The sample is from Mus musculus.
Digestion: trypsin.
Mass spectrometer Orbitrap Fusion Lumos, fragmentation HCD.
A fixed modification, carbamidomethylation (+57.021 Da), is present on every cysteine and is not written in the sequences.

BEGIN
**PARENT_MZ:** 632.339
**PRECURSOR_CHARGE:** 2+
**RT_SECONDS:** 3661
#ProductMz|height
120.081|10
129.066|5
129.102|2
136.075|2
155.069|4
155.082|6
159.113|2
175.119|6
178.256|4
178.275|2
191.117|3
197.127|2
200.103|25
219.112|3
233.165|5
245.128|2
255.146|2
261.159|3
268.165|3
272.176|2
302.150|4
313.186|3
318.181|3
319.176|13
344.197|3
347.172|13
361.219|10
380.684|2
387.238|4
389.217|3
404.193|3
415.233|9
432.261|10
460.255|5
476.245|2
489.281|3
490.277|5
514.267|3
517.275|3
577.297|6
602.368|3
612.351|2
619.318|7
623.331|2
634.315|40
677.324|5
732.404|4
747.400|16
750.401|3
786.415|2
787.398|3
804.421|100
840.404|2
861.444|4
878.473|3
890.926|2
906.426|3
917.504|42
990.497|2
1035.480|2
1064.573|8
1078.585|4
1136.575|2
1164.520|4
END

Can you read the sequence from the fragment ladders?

Given a precursor m/z of 632.339 and a charge of 2+, the neutral mass equals 1262.663 Da.

The y ladder begins at 19.018 (water plus a proton) and is read from the C-terminus:
y1 175.119: +156.101 = R
y3 361.219: +186.100 = perhaps S + V (order unknown)
y4 476.245: +115.026 = D
y5 577.297: +101.052 = T
y6 634.315: +57.018 = G
y7 747.400: +113.085 = L/I
y8 804.421: +57.021 = G
y9 917.504: +113.083 = L/I
y10 1064.573: +147.069 = F
Delta (MH+ - last y): 199.10 = perhaps A + Q (order unknown)

b-ion ladder, read starting at the N-terminus, from a single proton (1.007):
b 129.066: +128.059 = perhaps Q, or A + G (order unknown)
b 200.103: +71.037 = A
b 347.172: +147.069 = F
b 460.255: +113.083 = L/I
b 517.275: +57.020 = G
b 990.497: +473.222 = an unresolved gap
Step from the last b ion to MH+ less water: 255.16 = perhaps R + V (order unknown)

Joining the ladders at b 990.497 and y 361.219: 87.04 = S
Joining the ladders at b 990.497 and y 175.119: 99.06 = V

What the steps support is [128.059 Da]AFLGLGTDSVR; they leave the rest open. I and L are not distinguished.

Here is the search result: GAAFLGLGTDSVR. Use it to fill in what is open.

128.059 = GA (calculated 128.059)
Whole peptide: calculated 1262.662 Da, measured 1262.663.

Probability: 0.99
Assignments: 120.081 (immonium F), 129.066 (b2), 175.119 (y1), 191.117 (int. AF-CO), 200.103 (b3), 219.112 (int. AF), 233.165 (int. FL-CO), 261.159 (int. FL), 318.181 (int. FLG), 319.176 (a4), 347.172 (b4), 361.219 (y3), 389.217 (int. AFLG), 432.261 (a5), 460.255 (b5), 476.245 (y4), 489.281 (a6), 517.275 (b6), 577.297 (y5), 612.351 (b7-H2O), 623.331 (p-H2O++), 634.315 (y6), 747.400 (y7), 786.415 (y8-H2O), 787.398 (y8-NH3), 804.421 (y8), 917.504 (y9), 990.497 (b11), 1064.573 (y10)
Looks chimeric with: RLDEYTQEEIEAFPR (3+), giving 490.277 (y4), 619.318 (y5), 677.324 (b5), 732.404 (y6), 861.444 (y7), 906.426 (b7), 1035.480 (b8), 1164.520 (b9)